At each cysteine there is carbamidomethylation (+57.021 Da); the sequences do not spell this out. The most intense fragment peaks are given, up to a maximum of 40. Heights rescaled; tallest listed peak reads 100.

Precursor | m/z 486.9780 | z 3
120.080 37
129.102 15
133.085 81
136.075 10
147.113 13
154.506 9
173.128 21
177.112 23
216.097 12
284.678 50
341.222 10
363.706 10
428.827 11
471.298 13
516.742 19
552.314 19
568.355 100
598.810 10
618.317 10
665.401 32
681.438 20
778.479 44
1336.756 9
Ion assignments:
m/z 471.298: y4
m/z 568.355: y5 +P
m/z 284.678: y5(2+)
m/z 681.438: y6 +L
m/z 341.222: y6(2+)
m/z 552.314: b5
m/z 665.401: b6 +L
m/z 778.479: b7 +L
m/z 120.080: imm(F)
ID: PPFPILLLPAKPR 90%
Modifications: none
Chemical formula: C73H119N17O14
Monoisotopic mass: 1457.9122 Da
Precursor mass error: -0.0 ppm
Backbone bonds with an ion: 5 of 12
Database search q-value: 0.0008
Measured neutral mass: 1457.912 Da
Order not shown by the fragments: P1-I5, A10-R13

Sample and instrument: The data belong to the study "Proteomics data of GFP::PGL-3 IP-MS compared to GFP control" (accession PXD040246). The sample analysed here came from Caenorhabditis elegans. Experimental condition: material: embryos; treatment: heat stress (26 °C); extract: GFP-Trap immunoprecipitation. Digestion: trypsin. Fragment spectra were generated by HCD and measured on Orbitrap Exploris 480.